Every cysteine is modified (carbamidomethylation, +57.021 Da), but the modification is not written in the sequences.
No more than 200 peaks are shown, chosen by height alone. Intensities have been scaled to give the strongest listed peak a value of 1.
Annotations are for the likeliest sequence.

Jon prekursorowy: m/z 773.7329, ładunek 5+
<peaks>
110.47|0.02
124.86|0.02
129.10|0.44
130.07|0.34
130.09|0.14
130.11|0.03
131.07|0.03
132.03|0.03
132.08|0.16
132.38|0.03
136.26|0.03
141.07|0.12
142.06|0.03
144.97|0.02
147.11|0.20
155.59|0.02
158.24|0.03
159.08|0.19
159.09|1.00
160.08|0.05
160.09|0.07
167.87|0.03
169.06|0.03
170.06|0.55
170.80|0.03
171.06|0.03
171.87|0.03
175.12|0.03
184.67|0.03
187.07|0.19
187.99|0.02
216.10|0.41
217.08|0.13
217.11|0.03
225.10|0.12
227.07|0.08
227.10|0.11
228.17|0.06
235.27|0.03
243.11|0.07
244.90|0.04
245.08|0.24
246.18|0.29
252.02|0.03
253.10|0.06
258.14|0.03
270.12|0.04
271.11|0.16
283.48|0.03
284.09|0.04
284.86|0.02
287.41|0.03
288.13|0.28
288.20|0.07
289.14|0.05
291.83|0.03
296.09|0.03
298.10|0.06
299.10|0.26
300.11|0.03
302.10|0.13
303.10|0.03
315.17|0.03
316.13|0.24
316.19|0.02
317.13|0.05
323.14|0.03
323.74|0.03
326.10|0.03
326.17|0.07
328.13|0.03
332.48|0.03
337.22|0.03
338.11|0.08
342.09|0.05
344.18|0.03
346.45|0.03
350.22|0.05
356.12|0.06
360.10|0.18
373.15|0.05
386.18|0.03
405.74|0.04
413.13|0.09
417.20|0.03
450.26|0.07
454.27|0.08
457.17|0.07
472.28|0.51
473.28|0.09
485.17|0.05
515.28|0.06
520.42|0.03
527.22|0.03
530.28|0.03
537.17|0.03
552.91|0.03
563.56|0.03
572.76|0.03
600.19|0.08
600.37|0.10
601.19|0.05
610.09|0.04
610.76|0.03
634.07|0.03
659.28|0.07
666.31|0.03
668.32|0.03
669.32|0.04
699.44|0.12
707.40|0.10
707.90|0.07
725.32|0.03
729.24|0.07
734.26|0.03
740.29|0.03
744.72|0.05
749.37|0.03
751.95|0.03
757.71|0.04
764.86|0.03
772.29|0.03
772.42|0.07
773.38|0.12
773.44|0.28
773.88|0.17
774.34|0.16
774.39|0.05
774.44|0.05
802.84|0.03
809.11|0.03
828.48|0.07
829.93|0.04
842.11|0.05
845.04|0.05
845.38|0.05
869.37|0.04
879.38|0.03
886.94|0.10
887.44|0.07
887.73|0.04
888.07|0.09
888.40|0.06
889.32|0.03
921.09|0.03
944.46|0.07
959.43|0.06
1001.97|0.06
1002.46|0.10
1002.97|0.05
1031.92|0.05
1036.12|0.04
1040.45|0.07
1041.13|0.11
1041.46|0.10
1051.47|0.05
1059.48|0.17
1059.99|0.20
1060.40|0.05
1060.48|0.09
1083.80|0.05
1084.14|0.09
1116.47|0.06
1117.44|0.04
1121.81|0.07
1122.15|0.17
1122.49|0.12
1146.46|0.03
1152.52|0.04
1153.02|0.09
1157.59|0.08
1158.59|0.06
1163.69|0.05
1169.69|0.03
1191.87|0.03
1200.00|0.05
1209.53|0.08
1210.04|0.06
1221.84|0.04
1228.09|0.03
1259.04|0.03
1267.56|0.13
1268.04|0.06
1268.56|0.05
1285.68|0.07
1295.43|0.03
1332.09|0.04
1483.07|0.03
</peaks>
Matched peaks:
ion	m/z
y1 +K	147.11
y2 +V	246.18
y4 +PE	472.28
y5 +K	600.37
y6 +V	699.44
y6++	350.22
y7 +E	828.48
y8++ +A	450.26
y10 +EE	1157.59
y11 +K	1285.68
y12++ +K	707.40
y15++ +DDE	886.94
y16++ +D	944.46
y17++ +D	1001.97
y17+++	668.32
y18++ +D	1059.48
y19++ +W	1152.52
y20++ +N	1209.53
y21+++ +D	845.04
y22+++ +K	887.73
y26+++	1040.45
y28+++ +DE	1121.81
b2 +WE	316.13
b3 +G	373.15
y1-H2O	129.10
y1-NH3	130.09
y2-H2O	228.17
y4-H2O	454.27
y7-H2O++	405.74
a2	288.13
internal GED-H2O	284.09
internal GED	302.10
internal PEV	326.17
internal DED-H2O	342.09
internal DED	360.10
internal EKKE	515.28
immonium W	159.09
y1-H2O M+1	130.11
immonium W M+1	160.09
a2 M+1	289.14
b2 M+1	317.13
y4 M+1	473.28
y12++ M+1	707.90
y21+++ M+1	845.38
y15++ M+1	887.44
y22+++ M+1	888.07
y22+++ M+2	888.40
y17++ M+1	1002.46
y17++ M+2	1002.97
y18++ M+1	1059.99
y18++ M+2	1060.48
y19++ M+1	1153.02
y10 M+1	1158.59
y20++ M+1	1210.04
ID: WEGEDEDEDVKDNWDDDDDEKKEEAEVKPEVK (secure)
PTMs: none
Calculated mass: 3863.6293 Da
Explained intensity: 43%
Protein: Eukaryotic translation initiation factor 3 subunit J (EIF3J, O75822)
Measured neutral mass: 3863.628 Da

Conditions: The sample was taken from Homo sapiens. Sample conditions: clinical group: histologically normal; time: adult; material: urinary bladder; extract: basic reversed-phase peptide fractionation; method: basic reversed-phase fractionation, LTQ Orbitrap Elite; fraction: 09. The proteins had been digested by trypsin. Fragmentation was carried out by HCD.